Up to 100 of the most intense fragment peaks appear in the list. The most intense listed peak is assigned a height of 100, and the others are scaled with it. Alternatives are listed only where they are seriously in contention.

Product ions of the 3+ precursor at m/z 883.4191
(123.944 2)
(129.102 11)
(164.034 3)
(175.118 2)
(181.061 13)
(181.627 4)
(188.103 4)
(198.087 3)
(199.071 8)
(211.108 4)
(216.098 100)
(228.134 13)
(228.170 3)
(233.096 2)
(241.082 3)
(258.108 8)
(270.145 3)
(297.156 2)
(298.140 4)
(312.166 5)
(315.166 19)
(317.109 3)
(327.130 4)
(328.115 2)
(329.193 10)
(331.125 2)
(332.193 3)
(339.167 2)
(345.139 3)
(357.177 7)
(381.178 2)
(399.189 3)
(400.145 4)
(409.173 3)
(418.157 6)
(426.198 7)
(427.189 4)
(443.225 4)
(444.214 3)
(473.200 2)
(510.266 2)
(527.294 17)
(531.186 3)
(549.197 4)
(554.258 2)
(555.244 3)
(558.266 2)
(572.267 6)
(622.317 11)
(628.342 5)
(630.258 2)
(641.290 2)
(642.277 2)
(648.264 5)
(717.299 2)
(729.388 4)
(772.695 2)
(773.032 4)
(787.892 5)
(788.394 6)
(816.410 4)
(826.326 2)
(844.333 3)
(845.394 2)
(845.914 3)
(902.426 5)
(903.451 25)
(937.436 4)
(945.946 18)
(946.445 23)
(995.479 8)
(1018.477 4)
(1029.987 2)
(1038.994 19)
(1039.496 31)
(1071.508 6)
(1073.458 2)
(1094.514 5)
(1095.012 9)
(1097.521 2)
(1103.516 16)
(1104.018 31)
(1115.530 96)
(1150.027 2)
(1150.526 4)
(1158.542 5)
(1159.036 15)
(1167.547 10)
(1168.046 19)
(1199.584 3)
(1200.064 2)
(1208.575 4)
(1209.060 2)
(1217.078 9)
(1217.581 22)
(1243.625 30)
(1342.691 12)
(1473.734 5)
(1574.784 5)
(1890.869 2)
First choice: SQVQESVSNDTMVKPDSSTTPTPGR (99%)
Theoretical neutral mass: 2647.2395 Da; Error: -1.5 ppm; Bond coverage: 20 of 24; Source protein: Phototropin-2 (PHOT2, P93025); Position in protein: 284-308; Protein's organism: Arabidopsis thaliana; Neutral mass: 2647.235 Da; Residues the ladder does not order: S1-Q2, N9-D10, P21-T22
Peak assignments: y1 175.118; a2 188.103; b2-H2O 198.087; b2-NH3 199.071; b2 216.098; int. QV 228.134; int. VK 228.170; int. TM 233.096; int. QE 258.108; b3-H2O 297.156; b3-NH3 298.140; y3-NH3 312.166; b3 315.166; int. SND 317.109; int. QES-H2O 327.130; y3 329.193; int. NDT 331.125; int. VQE-H2O 339.167; int. QES 345.139; int. VQE 357.177; int. SNDT 418.157; b4-NH3 426.198; b4 443.225; y5-NH3 510.266; y5 527.294; b5-H2O 554.258; b5-NH3 555.244; y11^2 558.266; b5 572.267; y12^2 622.317; y6 628.342; b6-H2O 641.290; b6-NH3 642.277; y7 729.388; y15^2 787.892; y15^2 isotope 788.394; b8 845.394; y17^2 902.426; y9 903.451; y18-NH3^2 937.436; y18^2 945.946; y18^2 isotope 946.445; y19^2 995.479; y10 1018.477; y20-H2O^2 1029.987; y20^2 1038.994; y20^2 isotope 1039.496; y21-H2O^2 1094.514; y21-NH3^2 1095.012; y11-H2O 1097.521; y21^2 1103.516; y21^2 isotope 1104.018; y11 1115.530; y22-H2O^2 1158.542; y22-NH3^2 1159.036; y22^2 1167.547; y22^2 isotope 1168.046; b23-H2O^2 1200.064; y23-NH3^2 1208.575; b23^2 1209.060; y23^2 1217.078; y23^2 isotope 1217.581; y12 1243.625; y13 1342.691; y14 1473.734; y15 1574.784; y18 1890.869

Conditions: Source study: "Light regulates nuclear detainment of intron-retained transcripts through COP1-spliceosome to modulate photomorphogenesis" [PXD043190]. Taxonomy: Arabidopsis thaliana. Sample details: genotype: DCS3 overexpression (HA tag); treatment: immunoprecipitation bait DCS3 (HA tag). Proteins were digested with trypsin. Acquisition: HCD on Orbitrap Fusion.